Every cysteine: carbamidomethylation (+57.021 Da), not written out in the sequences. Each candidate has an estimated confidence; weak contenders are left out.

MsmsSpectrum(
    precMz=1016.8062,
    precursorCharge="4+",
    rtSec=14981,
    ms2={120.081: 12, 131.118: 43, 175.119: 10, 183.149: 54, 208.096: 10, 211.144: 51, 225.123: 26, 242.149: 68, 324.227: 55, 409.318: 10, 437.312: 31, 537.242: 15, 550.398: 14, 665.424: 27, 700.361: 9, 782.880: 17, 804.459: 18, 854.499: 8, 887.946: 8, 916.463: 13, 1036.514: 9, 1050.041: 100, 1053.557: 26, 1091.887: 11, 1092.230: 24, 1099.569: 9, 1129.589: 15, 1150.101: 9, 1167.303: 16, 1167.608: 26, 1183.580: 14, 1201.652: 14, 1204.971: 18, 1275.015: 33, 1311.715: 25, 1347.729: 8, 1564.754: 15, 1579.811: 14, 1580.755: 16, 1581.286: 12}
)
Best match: LQPILLLDPSGSHAPLLTVPGLGPLPFHFAQSLMTTER
How sure: 90%
PTMs: none
Calculated monoisotopic mass: 4063.1969 Da
Share of listed intensity explained: 82%
Bonds covered: 16 of 37
From protein: Histone deacetylase 7 (HDAC7, Q8WUI4)
Organism: Homo sapiens
Order taken from the database: L1-Q2, P3-I4, P9-A14, P15-L17, P20-L22, P24-L25, P26-H28, A30-E37
Marked peaks:
m/z 175.119: y1
m/z 1036.514: y9
m/z 1183.580: y10
m/z 1564.754: y13
m/z 782.880: y13²⁺
m/z 887.946: y15²⁺
m/z 916.463: y16²⁺
m/z 1050.041: y19²⁺
m/z 700.361: y19³⁺
m/z 1099.569: y20²⁺
m/z 1150.101: y21²⁺
m/z 1311.715: y24²⁺
m/z 1579.811: y30²⁺
m/z 1053.557: y30³⁺
m/z 1091.887: y31³⁺
m/z 1129.589: y32³⁺
m/z 1167.303: y33³⁺
m/z 1204.971: y34³⁺
m/z 1275.015: y36³⁺
m/z 242.149: b2
m/z 225.123: b2-NH3
m/z 183.149: int(PI-CO)
m/z 211.144: int(PI)
m/z 324.227: int(PIL)
m/z 437.312: int(PILL)
m/z 537.242: int(PSGSHA)
m/z 550.398: int(PILLL)
m/z 665.424: int(PILLLD)
m/z 120.081: imm(F)
m/z 1092.230: y31³⁺ iso1

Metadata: Source organism: Homo sapiens. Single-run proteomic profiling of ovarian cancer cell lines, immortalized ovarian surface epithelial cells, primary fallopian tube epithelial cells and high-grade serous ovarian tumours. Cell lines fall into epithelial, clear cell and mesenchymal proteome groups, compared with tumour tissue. Recorded for this sample: material: cell line; strain: OVCA433. Peptides were produced with trypsin as the protease. Which fragmentation method? HCD.